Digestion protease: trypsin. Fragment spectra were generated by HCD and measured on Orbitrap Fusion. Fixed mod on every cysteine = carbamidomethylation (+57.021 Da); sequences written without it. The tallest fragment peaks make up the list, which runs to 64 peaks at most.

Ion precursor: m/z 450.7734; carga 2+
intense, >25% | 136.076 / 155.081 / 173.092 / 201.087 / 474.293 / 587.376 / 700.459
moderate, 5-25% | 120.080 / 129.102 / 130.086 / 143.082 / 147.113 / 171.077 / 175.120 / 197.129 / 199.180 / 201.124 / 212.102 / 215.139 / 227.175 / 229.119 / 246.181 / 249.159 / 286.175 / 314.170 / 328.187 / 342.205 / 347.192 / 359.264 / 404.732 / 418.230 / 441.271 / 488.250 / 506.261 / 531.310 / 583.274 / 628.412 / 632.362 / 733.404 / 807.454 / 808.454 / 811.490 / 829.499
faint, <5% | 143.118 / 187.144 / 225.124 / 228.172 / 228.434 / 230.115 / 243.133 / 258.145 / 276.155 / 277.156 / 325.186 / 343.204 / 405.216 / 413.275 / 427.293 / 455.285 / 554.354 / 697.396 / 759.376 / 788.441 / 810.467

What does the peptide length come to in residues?
The peptide has 8 residues.

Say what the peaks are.
147.113: y1; 246.181: y2; 359.264: y3; 474.293: y4; 587.376: y5; 700.459: y6; 829.499: y7; 201.087: b2; 314.170: b3; 129.102: y1-H2O; 130.086: y1-NH3; 228.172: y2-H2O; 811.490: y7-H2O; 173.092: a2; 286.175: a3; 199.180: int(IL-CO); 201.124: int(LN[Deamidated]-CO); 215.139: int(EI-CO); 225.124: int(EI-H2O); 227.175: int(IL); 229.119: int(LN[Deamidated]); 243.133: int(EI); 328.187: int(N[Deamidated]LV); 441.271: int(LN[Deamidated]LV); 455.285: int(ILN[Deamidated]L)

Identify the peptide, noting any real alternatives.
  AEILN[Deamidated]LVK - 99%

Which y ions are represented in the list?
y1, y2, y3, y4, y5, y6 and y7.